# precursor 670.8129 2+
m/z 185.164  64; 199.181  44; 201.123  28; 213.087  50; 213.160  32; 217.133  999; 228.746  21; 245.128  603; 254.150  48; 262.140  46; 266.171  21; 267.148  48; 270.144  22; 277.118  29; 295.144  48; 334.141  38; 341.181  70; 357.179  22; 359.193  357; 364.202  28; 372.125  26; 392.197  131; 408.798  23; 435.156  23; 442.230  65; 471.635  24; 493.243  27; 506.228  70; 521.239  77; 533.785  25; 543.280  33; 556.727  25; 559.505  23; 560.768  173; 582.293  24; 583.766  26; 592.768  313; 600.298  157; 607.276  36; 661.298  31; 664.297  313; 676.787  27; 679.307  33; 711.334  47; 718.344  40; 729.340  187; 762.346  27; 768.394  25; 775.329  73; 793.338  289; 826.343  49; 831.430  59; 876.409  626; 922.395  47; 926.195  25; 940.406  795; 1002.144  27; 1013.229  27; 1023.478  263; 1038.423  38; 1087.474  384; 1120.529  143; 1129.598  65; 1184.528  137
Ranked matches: {"GVPFFEGTM[Oxidation]PDK": 0.99}
Mods: oxidation on M9 | Formula: C61H89N13O19S | Explained intensity: 64% | Bonds covered: 9 of 11
Fragment assignments: b3 = 254.150 | y2 = 262.140 | int. FEG = 334.141 | y3-18 = 341.181 | y3 = 359.193 | int. PFF = 392.197 | int. EGTM[Oxidation] = 435.156 | y4-64 = 442.230 | y4 = 506.228 | int. PFFE = 521.239 | y5-64 = 543.280 | y10-64^2 = 560.768 | y10-18^2 = 583.766 | y10^2 = 592.768 | y6-64 = 600.298 | y5 = 607.276 | y6 = 664.297 | int. PFFEGT = 679.307 | y7-64 = 729.340 | y7-18 = 775.329 | y7 = 793.338 | y8-64 = 876.409 | y8-18 = 922.395 | y8 = 940.406 | y9-64 = 1023.478 | y9 = 1087.474 | y10-64 = 1120.529 | y10 = 1184.528

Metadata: Organism of origin: Chlorobaculum tepidum TLS. The sample: material: whole cell lysate; time: 20 hours post incubation. Proteolysis: trypsin. Fragmentation technique: HCD.